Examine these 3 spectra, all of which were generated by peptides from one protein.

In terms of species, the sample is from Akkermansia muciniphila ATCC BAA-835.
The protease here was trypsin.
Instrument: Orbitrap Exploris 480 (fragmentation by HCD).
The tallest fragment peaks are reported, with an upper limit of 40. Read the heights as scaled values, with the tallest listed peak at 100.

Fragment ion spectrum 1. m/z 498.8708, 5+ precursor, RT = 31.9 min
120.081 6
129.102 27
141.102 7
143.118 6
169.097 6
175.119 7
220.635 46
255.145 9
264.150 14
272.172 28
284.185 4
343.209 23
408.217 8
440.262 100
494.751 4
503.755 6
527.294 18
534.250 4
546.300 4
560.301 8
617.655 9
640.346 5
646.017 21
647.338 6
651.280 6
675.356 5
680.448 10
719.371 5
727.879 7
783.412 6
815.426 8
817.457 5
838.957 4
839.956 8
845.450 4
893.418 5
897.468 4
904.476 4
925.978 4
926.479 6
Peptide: KMFEDNKLLGNFKLDGISPAPR
Certainty: 0.99
Alternatives: none
Peak labels:
mz,ion
175.12,y1
272.17,y2
343.21,y3
440.26,y4
220.64,y4^2+
527.29,y5
264.15,y5^2+
651.28,b5
893.42,b7
503.76,b8^2+
560.30,b9^2+
783.41,b13^2+
839.96,b14^2+
897.47,b15^2+
925.98,b16^2+
617.66,b16^3+
255.15,y2-NH3
494.75,b8-H2O^2+
141.10,internal PA-CO
169.10,internal PA
120.08,imm. F
926.48,b16^2+ isotope
Probable co-eluting peptide: SIRLPIPALTEER, 3+, precursor 498.96. Ions: y4 534.25, y5 647.34, b6 680.45, y7 815.43

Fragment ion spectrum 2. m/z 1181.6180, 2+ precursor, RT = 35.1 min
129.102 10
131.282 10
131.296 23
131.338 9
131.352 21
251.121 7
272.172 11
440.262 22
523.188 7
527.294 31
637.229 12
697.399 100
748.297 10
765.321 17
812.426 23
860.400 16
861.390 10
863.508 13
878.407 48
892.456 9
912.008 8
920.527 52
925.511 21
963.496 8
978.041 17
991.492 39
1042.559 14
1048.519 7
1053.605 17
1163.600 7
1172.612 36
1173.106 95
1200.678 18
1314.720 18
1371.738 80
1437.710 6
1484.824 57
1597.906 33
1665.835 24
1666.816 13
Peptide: MFEDNKLLGNFKLDGISPAPR
Certainty: 0.99
Alternatives: none
Peak labels:
mz,ion
272.17,y2
440.26,y4
527.29,y5
697.40,y7
812.43,y8
925.51,y9
1053.61,y10
1200.68,y11
1314.72,y12
1371.74,y13
1484.82,y14
1597.91,y15
863.51,y16^2+
920.53,y17^2+
978.04,y18^2+
1042.56,y19^2+
523.19,b4
637.23,b5
765.32,b6
878.41,b7
991.49,b8
1048.52,b9
1437.71,b12
1665.84,b14
912.01,y17-NH3^2+
748.30,b6-NH3
860.40,b7-H2O
251.12,a2
963.50,a8
1172.61,p-H2O^2+
1173.11,p-NH3^2+

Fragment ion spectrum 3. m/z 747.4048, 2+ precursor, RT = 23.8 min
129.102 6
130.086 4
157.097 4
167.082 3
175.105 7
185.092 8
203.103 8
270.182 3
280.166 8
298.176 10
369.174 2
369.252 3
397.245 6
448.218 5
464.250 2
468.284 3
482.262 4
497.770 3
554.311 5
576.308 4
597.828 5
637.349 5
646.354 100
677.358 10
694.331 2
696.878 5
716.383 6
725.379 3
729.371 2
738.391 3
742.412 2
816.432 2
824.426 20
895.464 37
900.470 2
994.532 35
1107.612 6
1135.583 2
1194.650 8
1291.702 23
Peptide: TTPSIVAFTKSGER
Certainty: 0.99
Alternatives: none
Peak labels:
mz,ion
448.22,y4
576.31,y5
677.36,y6
824.43,y7
895.46,y8
994.53,y9
497.77,y9^2+
1107.61,y10
554.31,y10^2+
1194.65,y11
597.83,y11^2+
1291.70,y12
646.35,y12^2+
696.88,y13^2+
203.10,b2
637.35,y12-H2O^2+
185.09,b2-H2O
369.17,b4-H2O
482.26,b5-H2O
175.11,a2
738.39,p-H2O^2+
280.17,internal PSI-H2O
298.18,internal PSI
397.25,internal PSIV
464.25,internal FTKS
468.28,internal PSIVA

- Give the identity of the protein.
  Chaperone protein DnaK (dnaK, B2UKV6).

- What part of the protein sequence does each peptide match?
  TTPSIVAFTKSGER (35-48), KMFEDNKLLGNFKLDGISPAPR (443-464), MFEDNKLLGNFKLDGISPAPR (444-464).

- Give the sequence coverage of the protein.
  36 of 642 residues covered (6%).